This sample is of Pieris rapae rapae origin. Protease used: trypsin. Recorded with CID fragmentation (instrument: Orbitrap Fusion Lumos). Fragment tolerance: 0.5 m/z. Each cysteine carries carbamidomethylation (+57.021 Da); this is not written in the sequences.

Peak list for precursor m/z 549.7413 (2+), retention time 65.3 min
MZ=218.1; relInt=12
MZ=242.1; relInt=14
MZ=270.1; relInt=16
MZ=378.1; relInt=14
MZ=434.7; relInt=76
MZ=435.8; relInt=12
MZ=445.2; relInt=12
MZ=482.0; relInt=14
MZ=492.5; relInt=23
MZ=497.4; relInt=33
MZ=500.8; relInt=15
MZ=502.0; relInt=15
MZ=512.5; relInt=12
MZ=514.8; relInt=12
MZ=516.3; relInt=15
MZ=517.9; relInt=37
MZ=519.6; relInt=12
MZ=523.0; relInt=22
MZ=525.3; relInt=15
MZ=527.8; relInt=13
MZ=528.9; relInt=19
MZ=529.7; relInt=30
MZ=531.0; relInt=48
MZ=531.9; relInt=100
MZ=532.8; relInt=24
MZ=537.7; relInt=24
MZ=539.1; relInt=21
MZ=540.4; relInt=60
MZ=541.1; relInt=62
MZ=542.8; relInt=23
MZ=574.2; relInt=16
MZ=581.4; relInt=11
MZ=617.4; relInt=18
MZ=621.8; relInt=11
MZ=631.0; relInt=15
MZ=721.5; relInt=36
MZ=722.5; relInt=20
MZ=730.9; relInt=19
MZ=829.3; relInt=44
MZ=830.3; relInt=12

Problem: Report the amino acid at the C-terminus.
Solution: Lysine (K).

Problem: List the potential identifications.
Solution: DDFM[Oxidation]ENIAK
Certainty: 0.99

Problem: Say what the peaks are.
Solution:
218.1 → y2
445.2 → y4
721.5 → y6
434.7 → y7++
492.5 → y8++
378.1 → b3
525.3 → b4
541.1 → p-H2O++
722.5 → y6 isotope

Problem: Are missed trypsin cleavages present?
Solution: No missed cleavages.